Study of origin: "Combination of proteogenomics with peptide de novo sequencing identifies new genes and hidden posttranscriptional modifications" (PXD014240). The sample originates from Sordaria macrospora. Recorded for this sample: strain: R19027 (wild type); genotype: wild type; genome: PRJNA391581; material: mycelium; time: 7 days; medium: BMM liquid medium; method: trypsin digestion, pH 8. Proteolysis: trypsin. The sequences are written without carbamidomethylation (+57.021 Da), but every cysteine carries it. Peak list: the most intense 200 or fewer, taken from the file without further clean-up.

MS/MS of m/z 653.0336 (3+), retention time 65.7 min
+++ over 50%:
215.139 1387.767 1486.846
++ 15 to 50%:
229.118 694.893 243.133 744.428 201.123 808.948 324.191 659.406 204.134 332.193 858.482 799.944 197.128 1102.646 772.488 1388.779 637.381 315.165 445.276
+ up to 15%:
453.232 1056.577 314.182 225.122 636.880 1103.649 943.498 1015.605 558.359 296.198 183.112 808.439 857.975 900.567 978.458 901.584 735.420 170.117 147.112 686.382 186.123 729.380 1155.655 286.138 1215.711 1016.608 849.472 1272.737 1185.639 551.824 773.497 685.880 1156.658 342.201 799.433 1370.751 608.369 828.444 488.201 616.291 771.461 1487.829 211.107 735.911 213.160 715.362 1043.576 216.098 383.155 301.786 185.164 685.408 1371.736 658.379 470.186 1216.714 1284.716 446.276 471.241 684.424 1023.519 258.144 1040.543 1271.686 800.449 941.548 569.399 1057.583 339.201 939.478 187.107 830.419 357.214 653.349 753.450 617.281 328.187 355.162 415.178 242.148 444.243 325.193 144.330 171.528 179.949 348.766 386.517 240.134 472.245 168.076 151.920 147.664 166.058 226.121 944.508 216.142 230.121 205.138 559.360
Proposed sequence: EIVEVN(deam)GLSDKITLIQGK
Assignment confidence: near certain, 99%
Mods: deamidation on N6 | Formula: C86H149N21O30 | Share of listed intensity explained: 73% | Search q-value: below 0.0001 | From protein: type I protein arginine methyltransferase (SMACR_05186, A0A8S8ZTW4) | Residues: 63-80 | Protein's organism: Sordaria macrospora | Neutral mass: 1956.079 Da
Peak annotations: [(147.112, "y1"), (183.112, "int. LS-18"), (185.164, "int. IV-28"), (186.123, "y2-18"), (187.107, "y2-17"), (201.123, "int. LS"), (204.134, "y2"), (205.138, "y2 13C"), (211.107, "int. VE-18"), (213.160, "int. IV"), (215.139, "a2"), (216.142, "a2 13C"), (225.122, "b2-18"), (229.118, "int. VE"), (230.121, "int. VE 13C"), (240.134, "int. GLS-18"), (242.148, "int. IQ"), (243.133, "b2"), (258.144, "int. GLS"), (286.138, "int. N(deam)GL"), (314.182, "y3-18"), (315.165, "y3-17"), (324.191, "b3-18"), (325.193, "b3-18 13C"), (328.187, "int. VEV"), (332.193, "y3"), (342.201, "b3"), (357.214, "int. DKI"), (444.243, "int. LSDK"), (445.276, "y4"), (446.276, "y4 13C"), (453.232, "b4-18"), (471.241, "b4"), (472.245, "b4 13C"), (551.824, "y10^2+"), (558.359, "y5"), (559.360, "y5 13C"), (608.369, "y11^2+"), (636.880, "y12^2+"), (659.406, "y6"), (685.880, "y13-17^2+"), (735.420, "y14-17^2+"), (772.488, "y7"), (773.497, "y7 13C"), (799.433, "y15-18^2+"), (799.944, "y15-17^2+"), (800.449, "y15-17^2+ 13C"), (808.439, "y15^2+"), (849.472, "y16-17^2+"), (857.975, "y16^2+"), (900.567, "y8"), (1015.605, "y9"), (1016.608, "y9 13C"), (1102.646, "y10"), (1103.649, "y10 13C"), (1215.711, "y11"), (1216.714, "y11 13C"), (1272.737, "y12"), (1370.751, "y13-17"), (1387.767, "y13"), (1388.779, "y13 13C"), (1486.846, "y14")]